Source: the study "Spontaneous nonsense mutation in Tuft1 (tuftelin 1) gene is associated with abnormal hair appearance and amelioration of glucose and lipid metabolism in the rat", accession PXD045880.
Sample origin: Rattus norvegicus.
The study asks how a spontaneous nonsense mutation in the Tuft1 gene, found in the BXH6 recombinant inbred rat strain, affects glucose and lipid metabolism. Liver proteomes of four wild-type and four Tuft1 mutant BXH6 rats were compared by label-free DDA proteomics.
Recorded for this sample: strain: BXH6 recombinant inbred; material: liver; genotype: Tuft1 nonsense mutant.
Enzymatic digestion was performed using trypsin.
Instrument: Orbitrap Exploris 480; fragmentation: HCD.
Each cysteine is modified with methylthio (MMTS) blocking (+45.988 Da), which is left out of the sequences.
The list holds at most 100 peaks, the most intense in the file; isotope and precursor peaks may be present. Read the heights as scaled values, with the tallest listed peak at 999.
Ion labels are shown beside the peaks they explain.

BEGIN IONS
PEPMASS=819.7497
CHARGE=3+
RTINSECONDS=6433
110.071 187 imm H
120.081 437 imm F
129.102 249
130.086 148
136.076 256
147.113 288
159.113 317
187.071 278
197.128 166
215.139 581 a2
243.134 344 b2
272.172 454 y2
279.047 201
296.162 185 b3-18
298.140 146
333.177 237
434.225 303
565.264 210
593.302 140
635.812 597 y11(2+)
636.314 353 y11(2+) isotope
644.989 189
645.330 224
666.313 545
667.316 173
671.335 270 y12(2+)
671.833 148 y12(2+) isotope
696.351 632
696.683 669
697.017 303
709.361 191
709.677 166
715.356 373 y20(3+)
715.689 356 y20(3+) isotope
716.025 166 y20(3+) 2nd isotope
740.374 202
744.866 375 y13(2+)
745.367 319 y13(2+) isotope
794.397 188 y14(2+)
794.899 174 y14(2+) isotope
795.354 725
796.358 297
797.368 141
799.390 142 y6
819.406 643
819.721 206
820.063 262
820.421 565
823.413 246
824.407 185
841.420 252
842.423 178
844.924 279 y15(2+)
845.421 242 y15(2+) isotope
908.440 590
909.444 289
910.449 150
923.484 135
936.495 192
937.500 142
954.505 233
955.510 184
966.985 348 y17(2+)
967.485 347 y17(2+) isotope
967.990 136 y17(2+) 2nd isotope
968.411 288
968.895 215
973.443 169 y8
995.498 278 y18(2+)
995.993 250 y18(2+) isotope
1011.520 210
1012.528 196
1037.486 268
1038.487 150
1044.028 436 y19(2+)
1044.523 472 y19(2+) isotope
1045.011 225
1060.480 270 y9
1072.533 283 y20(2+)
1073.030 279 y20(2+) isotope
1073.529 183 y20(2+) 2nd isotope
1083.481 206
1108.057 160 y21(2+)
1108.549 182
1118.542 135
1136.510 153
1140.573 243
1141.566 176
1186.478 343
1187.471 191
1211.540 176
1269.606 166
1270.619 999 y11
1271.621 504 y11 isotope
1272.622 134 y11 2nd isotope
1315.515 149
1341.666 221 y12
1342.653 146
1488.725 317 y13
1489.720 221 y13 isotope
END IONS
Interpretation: ELAGPGPFTVFAPLSSSFNHEPR (near certain, 99%)
Precursor error: +6.0 ppm
Matched intensity: 44%
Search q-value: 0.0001
Measured neutral mass: 2456.227 Da
Residues whose order the peaks leave open: E1-L2, P7-F8, P13-L14, F18-E21, P22-R23